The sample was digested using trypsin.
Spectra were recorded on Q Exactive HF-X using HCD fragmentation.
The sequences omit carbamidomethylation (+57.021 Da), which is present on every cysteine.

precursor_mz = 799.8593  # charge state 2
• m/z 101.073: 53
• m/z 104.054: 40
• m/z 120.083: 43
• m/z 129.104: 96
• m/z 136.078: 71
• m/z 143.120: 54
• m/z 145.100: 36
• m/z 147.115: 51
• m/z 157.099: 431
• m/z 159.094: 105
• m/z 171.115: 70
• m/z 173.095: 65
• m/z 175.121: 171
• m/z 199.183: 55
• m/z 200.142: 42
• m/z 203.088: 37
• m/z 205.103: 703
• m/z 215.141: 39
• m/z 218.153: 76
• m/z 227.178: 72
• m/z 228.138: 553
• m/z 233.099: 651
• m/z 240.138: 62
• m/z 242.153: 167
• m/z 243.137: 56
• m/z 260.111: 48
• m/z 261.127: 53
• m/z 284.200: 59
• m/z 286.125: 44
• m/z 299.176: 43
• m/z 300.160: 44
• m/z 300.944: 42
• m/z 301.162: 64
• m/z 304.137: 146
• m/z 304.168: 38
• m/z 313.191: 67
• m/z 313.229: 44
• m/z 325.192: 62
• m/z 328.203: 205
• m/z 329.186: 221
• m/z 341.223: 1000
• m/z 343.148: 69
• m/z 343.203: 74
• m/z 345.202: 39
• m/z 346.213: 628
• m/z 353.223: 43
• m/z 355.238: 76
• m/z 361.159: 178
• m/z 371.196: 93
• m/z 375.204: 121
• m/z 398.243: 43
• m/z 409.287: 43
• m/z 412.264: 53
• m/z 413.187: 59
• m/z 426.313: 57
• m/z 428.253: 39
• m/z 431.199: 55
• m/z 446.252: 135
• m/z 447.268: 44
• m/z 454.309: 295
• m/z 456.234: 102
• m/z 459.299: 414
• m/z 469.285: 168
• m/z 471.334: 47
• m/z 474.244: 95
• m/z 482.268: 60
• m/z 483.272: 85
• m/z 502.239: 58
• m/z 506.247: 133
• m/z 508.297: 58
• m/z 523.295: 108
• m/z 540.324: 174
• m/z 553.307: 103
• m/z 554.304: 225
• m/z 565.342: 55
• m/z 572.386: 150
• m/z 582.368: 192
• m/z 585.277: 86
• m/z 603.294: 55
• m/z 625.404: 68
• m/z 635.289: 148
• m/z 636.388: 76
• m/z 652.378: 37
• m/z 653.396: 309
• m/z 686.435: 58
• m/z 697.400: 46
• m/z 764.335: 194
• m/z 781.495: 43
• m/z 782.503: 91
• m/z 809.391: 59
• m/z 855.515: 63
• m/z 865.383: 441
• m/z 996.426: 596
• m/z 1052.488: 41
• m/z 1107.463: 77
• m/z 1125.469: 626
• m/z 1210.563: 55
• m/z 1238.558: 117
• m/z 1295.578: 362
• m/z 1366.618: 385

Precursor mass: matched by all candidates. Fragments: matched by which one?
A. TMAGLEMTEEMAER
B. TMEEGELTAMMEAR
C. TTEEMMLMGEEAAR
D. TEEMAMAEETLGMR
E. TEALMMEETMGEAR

Choose A, TMAGLEMTEEMAER. The b and y ion matches total 16 for A, 5 for B, 1 for C, 1 for D and 2 for E.

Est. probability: 99%
Ion assignments:
104.054  imm. M
175.121  y1
205.103  a2
233.099  b2
242.153  internal-AGL
260.111  internal-MAG
286.125  b3-H2O
300.160  internal-GLE
304.137  b3
304.168  y2
343.148  b4-H2O
361.159  b4
371.196  internal-AGLE
375.204  y3
431.199  internal-GLEM
446.252  a5
456.234  b5-H2O
474.244  b5
506.247  y4
585.277  b6-H2O
603.294  b6
635.289  y5
764.335  y6
865.383  y7
996.426  y8
1107.463  y9-H2O
1125.469  y9
1238.558  y10
1295.578  y11
1366.618  y12